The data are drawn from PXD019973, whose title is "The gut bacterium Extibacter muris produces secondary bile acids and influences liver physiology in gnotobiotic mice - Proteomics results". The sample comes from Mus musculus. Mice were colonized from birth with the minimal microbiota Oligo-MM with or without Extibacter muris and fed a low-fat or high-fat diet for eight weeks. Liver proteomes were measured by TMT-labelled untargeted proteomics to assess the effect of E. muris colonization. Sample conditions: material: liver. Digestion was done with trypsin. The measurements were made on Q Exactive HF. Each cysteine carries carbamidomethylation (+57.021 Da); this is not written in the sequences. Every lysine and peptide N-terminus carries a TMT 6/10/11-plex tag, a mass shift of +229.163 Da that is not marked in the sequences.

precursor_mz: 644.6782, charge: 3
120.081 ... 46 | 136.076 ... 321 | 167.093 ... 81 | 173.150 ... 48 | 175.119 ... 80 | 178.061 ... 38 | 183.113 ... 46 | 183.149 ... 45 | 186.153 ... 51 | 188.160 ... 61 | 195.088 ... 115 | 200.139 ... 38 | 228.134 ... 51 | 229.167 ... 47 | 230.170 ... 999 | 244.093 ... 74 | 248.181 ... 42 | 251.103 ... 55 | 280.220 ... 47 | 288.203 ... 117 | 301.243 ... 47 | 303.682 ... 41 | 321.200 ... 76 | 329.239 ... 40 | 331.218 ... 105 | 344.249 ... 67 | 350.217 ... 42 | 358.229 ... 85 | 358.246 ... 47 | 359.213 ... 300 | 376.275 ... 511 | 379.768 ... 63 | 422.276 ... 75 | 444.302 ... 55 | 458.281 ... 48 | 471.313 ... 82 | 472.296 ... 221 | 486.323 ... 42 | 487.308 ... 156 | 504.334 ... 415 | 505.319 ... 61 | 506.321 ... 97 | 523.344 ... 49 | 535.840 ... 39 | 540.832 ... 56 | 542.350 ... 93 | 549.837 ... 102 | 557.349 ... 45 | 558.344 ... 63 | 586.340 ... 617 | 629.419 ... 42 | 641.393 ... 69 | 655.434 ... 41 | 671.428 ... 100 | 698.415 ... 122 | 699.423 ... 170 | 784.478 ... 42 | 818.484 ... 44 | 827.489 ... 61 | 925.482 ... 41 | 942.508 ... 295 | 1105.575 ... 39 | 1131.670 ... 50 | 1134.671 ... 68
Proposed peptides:
1) EINLQDYEGHQK (very high)
Modified residues: only the fixed ones; Mass error: -1.4 ppm; Backbone bonds with an ion: 11 of 11; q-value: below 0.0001; Order not shown by the fragments: none
Peak assignments:
120.081 ... 46 unknown | 136.076 ... 321 immonium Y | 167.093 ... 81 int(GH-28) | 173.150 ... 48 unknown | 175.119 ... 80 unknown | 178.061 ... 38 unknown | 183.113 ... 46 unknown | 183.149 ... 45 unknown | 186.153 ... 51 unknown | 188.160 ... 61 unknown | 195.088 ... 115 int(GH) | 200.139 ... 38 int(IN-28) | 228.134 ... 51 int(IN) | 229.167 ... 47 unknown | 230.170 ... 999 whole tag | 244.093 ... 74 int(QD) | 248.181 ... 42 unknown | 251.103 ... 55 unknown | 280.220 ... 47 unknown | 288.203 ... 117 unknown | 301.243 ... 47 unknown | 303.682 ... 41 unknown | 321.200 ... 76 y3^2 | 329.239 ... 40 unknown | 331.218 ... 105 a1 | 344.249 ... 67 unknown | 350.217 ... 42 unknown | 358.229 ... 85 unknown | 358.246 ... 47 unknown | 359.213 ... 300 b1 | 376.275 ... 511 y1 | 379.768 ... 63 unknown | 422.276 ... 75 unknown | 444.302 ... 55 a2 | 458.281 ... 48 unknown | 471.313 ... 82 unknown | 472.296 ... 221 b2 | 486.323 ... 42 y2-18 | 487.308 ... 156 y2-17 | 504.334 ... 415 y2 | 505.319 ... 61 unknown | 506.321 ... 97 unknown | 523.344 ... 49 unknown | 535.840 ... 39 unknown | 540.832 ... 56 unknown | 542.350 ... 93 unknown | 549.837 ... 102 unknown | 557.349 ... 45 unknown | 558.344 ... 63 a3 | 586.340 ... 617 b3 | 629.419 ... 42 unknown | 641.393 ... 69 y3 | 655.434 ... 41 unknown | 671.428 ... 100 a4 | 698.415 ... 122 y4 | 699.423 ... 170 b4 | 784.478 ... 42 unknown | 818.484 ... 44 unknown | 827.489 ... 61 b5 | 925.482 ... 41 b6-17 | 942.508 ... 295 b6 | 1105.575 ... 39 b7 | 1131.670 ... 50 unknown | 1134.671 ... 68 unknown